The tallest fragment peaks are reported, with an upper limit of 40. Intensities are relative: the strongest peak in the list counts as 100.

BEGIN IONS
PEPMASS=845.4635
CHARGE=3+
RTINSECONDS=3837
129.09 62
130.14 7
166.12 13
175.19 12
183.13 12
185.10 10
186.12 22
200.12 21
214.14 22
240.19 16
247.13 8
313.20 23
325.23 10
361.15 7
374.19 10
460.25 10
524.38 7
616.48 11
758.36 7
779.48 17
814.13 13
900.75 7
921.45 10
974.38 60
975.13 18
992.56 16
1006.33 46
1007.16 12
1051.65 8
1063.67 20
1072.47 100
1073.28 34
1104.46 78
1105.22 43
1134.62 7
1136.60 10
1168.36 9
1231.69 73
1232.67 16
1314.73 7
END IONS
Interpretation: AQKPVPNALTLELEPVVAGEM[+15.9949]RR
ID confidence: 0.90
Competing matches: nothing close
Molecular formula: C110H188N32O34S
Monoisotopic mass: 2533.3686 Da
Precursor error: +0.0 ppm
Intensity explained: 39%
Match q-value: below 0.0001
Ions assigned:
- 175.19: y1+
- 166.12: y2++
- 758.36: y13++
- 1006.33: y18++
- 1104.46: y20++
- 1168.36: y21++
- 779.48: y21+++
- 1231.69: y22++
- 200.12: b2+
- 524.38: b5+
- 313.20: y2-H2O+
- 183.13: b2-NH3+
- 992.56: a10+
- 460.25: y3-H2O+ or b9++

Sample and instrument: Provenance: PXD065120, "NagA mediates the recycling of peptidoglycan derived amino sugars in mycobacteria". In terms of species, the sample is from Mycolicibacterium smegmatis. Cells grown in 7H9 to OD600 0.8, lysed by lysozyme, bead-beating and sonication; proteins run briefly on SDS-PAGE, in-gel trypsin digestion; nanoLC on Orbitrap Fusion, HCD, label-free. Experimental condition: material: whole cells; medium: Middlebrook 7H9; time: mid-exponential phase (OD600 0.8); genotype: nagA deletion mutant. The protease here was trypsin. Mass spectrometer used: Orbitrap Fusion. Low-resolution MS/MS; allow 0.5 m/z on fragment masses.